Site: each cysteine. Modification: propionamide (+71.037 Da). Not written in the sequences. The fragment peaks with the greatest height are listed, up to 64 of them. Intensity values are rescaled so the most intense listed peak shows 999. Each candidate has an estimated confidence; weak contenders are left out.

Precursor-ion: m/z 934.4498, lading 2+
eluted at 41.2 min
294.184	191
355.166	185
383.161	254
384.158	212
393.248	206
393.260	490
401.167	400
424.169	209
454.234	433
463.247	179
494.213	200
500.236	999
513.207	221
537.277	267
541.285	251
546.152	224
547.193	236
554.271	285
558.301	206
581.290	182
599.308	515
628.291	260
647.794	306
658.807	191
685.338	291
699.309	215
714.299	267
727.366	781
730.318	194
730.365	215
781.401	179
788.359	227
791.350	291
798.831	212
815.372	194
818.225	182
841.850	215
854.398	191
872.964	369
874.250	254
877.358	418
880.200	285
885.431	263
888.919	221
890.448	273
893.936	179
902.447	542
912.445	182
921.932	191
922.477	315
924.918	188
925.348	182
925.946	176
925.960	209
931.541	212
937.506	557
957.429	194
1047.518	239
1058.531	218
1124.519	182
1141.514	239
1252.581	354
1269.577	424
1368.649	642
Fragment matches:
294.184 y2+ +FK
393.248 y3+ +V
1141.514 y10+
1269.577 y11+ +Q
1368.649 y12+ +V
401.167 b4+
500.236 b5+ +V
599.308 b6+ +V
727.366 b7+ +Q
1124.519 y10-NH3+
1252.581 y11-NH3+
383.161 b4-H2O+
581.290 b6-H2O+
854.398 b9-NH3+
902.447 precursor-CH4SO++
925.946 precursor-NH3++
Likeliest peptide: VN(+0.98)GEVVQSGNTNQM(+15.99)VFK - 75%
Precursor neutral mass: 1866.885 Da

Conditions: In terms of species, the sample is from Homo sapiens. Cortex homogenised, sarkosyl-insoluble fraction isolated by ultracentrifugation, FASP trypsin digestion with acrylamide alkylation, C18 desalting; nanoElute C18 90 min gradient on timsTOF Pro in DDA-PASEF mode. The sample: material: cerebral cortex; clinical group: chronic traumatic encephalopathy; extract: sarkosyl-insoluble fraction. For digestion, trypsin was used. The measurements were made on timsTOF Pro.